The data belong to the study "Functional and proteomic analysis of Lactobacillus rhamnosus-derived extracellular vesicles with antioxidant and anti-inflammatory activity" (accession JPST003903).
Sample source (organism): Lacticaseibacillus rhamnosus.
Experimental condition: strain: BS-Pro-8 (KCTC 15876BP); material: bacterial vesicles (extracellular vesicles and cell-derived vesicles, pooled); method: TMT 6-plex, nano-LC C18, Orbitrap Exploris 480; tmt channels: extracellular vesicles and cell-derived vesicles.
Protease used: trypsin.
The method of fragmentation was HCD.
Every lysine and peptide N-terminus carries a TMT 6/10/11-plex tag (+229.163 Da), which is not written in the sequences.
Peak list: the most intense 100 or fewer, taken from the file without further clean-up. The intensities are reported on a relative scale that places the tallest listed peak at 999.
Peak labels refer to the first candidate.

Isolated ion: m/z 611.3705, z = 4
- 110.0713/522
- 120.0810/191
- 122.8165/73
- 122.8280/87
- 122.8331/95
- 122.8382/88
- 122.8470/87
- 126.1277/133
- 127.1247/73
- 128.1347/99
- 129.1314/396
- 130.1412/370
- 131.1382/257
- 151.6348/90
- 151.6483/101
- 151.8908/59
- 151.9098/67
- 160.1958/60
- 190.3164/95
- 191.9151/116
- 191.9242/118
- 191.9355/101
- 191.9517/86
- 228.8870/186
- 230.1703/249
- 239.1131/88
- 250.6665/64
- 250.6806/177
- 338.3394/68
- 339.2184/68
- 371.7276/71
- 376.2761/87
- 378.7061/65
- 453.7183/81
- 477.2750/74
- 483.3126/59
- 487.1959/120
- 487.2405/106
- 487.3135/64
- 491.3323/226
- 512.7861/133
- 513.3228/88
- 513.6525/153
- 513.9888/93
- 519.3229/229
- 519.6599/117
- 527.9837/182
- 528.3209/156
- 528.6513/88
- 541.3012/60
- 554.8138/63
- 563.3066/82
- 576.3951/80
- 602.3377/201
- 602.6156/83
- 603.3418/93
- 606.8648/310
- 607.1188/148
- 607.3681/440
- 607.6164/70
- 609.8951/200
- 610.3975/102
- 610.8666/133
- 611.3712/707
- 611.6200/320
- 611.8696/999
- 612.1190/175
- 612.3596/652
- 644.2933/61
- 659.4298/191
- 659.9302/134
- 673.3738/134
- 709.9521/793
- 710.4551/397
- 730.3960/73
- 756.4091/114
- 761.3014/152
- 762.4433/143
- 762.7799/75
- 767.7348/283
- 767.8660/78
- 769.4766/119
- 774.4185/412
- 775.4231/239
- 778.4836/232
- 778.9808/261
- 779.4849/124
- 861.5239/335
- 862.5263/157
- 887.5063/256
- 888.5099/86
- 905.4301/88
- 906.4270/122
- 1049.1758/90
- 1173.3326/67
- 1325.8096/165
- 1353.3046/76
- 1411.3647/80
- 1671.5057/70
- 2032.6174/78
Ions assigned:
376.28 → y1 +K
576.40 → y3 +TV
339.22 → y4^2 +T
861.52 → y6 +PS
659.43 → y8^2 +VK
709.95 → y9^2 +T
778.48 → y10^2 +H
519.32 → y10^3
487.31 → b3 +ISG
602.34 → b4 +D
673.37 → b5 +A
774.42 → b6 +T
887.51 → b7 +I
512.79 → b8^2 +H
563.31 → b9^2 +T
527.98 → b11^3 +VK
769.48 → y10-H2O^2
756.41 → b6-H2O
606.86 → precursor-H2O^4
607.12 → precursor-NH3^4
611.37 → precursor^4
239.11 → int(HT)
110.07 → immonium H
230.17 → intact tag
126.13 → reporter ion
127.12 → reporter ion
128.13 → reporter ion
129.13 → reporter ion
130.14 → reporter ion
131.14 → reporter ion
519.66 → y10^3 isotope
528.32 → b11^3 isotope
528.65 → b11^3 2nd isotope
603.34 → b4 isotope
611.62 → precursor^4 isotope
659.93 → y8^2 isotope
710.46 → y9^2 isotope
775.42 → b6 isotope
778.98 → y10^2 isotope
779.48 → y10^2 2nd isotope
862.53 → y6 isotope
888.51 → b7 isotope
Sequence: ISGDATIHTVKPSTTVK
Match confidence: 0.99
Mods: only the fixed ones
Share of listed intensity explained: 54%
Cleavages seen: 11 of 16
Neutral mass: 2441.453 Da
Residues whose order the peaks leave open: I1-G3, V10-K11, P12-S13, T15-V16